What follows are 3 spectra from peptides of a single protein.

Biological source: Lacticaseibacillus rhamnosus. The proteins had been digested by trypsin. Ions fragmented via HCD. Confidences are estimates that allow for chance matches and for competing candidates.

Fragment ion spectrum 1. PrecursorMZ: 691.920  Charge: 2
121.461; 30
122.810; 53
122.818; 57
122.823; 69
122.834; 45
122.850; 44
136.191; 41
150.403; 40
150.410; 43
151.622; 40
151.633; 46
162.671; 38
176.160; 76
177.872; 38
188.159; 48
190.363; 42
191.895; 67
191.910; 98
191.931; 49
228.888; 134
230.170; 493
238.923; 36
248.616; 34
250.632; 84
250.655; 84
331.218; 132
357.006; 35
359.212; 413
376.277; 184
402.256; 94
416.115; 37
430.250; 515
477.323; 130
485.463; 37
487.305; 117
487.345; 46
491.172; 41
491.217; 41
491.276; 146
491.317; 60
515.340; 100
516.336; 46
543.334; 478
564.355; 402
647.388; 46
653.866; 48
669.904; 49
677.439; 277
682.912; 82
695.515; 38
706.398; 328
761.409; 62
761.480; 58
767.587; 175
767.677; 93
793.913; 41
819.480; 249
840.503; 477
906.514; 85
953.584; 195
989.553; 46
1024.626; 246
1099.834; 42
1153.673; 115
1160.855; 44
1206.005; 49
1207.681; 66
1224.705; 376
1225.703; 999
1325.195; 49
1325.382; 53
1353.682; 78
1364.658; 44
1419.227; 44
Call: (tmt)-EAIYLSTK(tmt) (0.99)
Labelled peaks: tag ion = 230.17 | a1 = 331.22 | b1 = 359.21 | y1 = 376.28 | a2 = 402.26 | b2 = 430.25 | y2 = 477.32 | a3 = 515.34 | b3 = 543.33 | y3 = 564.36 | y4 = 677.44 | precursor-H2O++ = 682.91 | b4 = 706.40 | b5 = 819.48 | y5 = 840.50 | b6 = 906.51 | y6 = 953.58 | b7-H2O = 989.55 | y7 = 1024.63

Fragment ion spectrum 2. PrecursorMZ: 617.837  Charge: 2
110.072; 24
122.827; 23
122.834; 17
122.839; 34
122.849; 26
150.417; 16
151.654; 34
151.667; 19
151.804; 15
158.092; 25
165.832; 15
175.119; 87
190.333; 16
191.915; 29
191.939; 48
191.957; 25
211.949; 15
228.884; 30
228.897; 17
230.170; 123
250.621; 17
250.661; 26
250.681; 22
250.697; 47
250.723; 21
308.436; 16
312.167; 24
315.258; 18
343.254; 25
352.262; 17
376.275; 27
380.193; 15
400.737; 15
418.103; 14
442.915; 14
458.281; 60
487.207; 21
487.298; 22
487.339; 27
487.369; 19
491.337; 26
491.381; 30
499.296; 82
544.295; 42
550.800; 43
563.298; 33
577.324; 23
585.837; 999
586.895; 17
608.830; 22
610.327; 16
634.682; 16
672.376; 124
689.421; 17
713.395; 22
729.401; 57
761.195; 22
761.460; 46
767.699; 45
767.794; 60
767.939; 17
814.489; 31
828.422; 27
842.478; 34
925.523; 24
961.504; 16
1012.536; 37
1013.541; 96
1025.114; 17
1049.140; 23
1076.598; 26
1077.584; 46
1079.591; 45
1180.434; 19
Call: (tmt)-LDVDGLM(ox)AR (0.99)
Labelled peaks: y1-NH3 = 158.09 | y1 = 175.12 | tag ion = 230.17 | a1 = 315.26 | b1 = 343.25 | y7-H2O++ = 380.19 | b2 = 458.28 | y5-CH4SO = 499.30 | y5 = 563.30 | precursor-CH4SO++ = 585.84 | precursor-H2O++ = 608.83 | b4 = 672.38 | y7-CH4SO = 713.40 | b5 = 729.40 | a6 = 814.49 | y8-CH4SO = 828.42 | b6 = 842.48 | b7-CH4SO = 925.52

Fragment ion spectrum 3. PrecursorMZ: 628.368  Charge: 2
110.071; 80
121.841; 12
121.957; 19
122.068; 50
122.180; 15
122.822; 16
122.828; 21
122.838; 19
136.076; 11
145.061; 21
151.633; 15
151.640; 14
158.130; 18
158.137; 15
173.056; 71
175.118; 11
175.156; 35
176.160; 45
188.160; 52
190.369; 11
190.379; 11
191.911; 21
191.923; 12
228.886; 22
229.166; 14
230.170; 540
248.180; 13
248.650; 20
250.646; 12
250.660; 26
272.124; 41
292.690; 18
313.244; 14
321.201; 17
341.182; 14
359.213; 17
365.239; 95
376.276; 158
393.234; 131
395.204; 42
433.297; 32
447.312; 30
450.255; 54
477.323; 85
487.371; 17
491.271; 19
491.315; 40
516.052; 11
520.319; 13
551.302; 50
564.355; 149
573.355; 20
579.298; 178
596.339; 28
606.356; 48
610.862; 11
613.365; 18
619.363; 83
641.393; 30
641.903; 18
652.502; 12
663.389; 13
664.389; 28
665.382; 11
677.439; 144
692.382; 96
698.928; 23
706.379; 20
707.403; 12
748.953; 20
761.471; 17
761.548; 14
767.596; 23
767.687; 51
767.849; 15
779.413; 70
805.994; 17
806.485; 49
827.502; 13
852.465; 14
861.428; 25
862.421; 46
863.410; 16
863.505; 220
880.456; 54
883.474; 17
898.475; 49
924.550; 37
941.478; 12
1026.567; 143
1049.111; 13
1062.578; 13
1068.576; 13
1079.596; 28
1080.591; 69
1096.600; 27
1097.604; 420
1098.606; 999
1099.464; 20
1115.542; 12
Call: (tmt)-YGELSTK(tmt) (0.99)
Labelled peaks: immonium Y = 136.08 | tag ion = 230.17 | a1 = 365.24 | y1 = 376.28 | b1 = 393.23 | b2 = 450.26 | y2 = 477.32 | a3 = 551.30 | y3 = 564.36 | b3 = 579.30 | precursor-H2O++ = 619.36 | a4 = 664.39 | y4 = 677.44 | b4 = 692.38 | b5 = 779.41 | y5 = 806.49 | a6 = 852.47 | y6 = 863.51 | b6 = 880.46

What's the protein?
Probable tRNA sulfurtransferase (thiI, A0AAP8J2U5).

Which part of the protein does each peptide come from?
YGELSTK (10-16), EAIYLSTK (157-164), LDVDGLMAR (369-377).

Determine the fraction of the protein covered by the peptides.
Covered residues: 24/405 (6%).